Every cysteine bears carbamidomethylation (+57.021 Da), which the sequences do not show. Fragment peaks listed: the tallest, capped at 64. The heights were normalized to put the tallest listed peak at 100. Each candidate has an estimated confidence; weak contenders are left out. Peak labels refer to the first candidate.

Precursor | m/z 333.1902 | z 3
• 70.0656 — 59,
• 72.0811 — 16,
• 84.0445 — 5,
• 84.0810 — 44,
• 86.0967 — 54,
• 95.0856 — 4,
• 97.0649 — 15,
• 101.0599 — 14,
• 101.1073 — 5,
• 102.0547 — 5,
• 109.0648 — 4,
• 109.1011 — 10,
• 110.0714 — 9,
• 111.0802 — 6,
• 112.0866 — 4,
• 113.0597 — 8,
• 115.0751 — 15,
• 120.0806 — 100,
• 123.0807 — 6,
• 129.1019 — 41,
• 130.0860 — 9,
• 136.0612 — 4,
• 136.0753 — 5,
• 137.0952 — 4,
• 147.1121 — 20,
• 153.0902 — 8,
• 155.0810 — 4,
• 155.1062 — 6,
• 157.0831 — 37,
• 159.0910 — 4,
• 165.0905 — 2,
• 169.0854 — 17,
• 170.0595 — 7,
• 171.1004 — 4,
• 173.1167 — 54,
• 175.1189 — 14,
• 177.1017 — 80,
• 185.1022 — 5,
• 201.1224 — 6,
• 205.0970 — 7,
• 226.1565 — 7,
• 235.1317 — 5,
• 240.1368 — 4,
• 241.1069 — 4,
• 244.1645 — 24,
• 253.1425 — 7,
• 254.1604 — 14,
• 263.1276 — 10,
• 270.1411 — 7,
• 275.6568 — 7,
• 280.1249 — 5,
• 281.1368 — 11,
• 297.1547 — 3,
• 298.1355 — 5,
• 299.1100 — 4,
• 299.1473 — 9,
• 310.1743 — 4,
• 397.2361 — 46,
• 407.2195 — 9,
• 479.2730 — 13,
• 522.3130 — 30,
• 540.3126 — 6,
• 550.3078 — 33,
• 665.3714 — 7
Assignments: 70.0656 (immonium P); 84.0445 (immonium Q-NH3); 84.0810 (immonium K-NH3); 101.1073 (immonium K); 112.0866 (immonium R-NH3); 120.0806 (immonium F); 129.1019 (y1-H2O); 130.0860 (y1-NH3); 147.1121 (y1); 177.1017 (a2); 205.0970 (b2); 226.1565 (y2-H2O); 244.1645 (y2); 297.1547 (internal-PQA); 397.2361 (y7^2); 479.2730 (internal-PRPQ); 540.3126 (y5); 550.3078 (internal-PRPQA)
Proposed peptide: GFPRPQAPK (confidence 99%)
Elemental formula: C46H72N14O11; Theoretical neutral mass: 996.5505 Da; Precursor mass error: -1.7 ppm; Matched intensity: 51%; Cleavages seen: 4 of 8; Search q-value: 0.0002; Precursor neutral mass: 996.549 Da; Residues the ladder does not order: G1-F2, P3-R4, P5-A7

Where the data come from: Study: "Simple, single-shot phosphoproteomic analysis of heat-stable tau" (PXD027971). Organisms in this study: Macaca mulatta and Rattus norvegicus. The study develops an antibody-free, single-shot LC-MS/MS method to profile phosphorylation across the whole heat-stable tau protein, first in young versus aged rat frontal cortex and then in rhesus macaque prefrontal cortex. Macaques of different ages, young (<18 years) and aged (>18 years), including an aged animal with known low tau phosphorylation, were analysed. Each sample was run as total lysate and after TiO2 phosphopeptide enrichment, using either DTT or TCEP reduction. Sample details: material: dorsolateral prefrontal cortex; time: 15.5 years of age; age group: young; extract: heat-stable fraction, total lysate (unenriched). Digestion: trypsin. Note that the instrument was Q Exactive.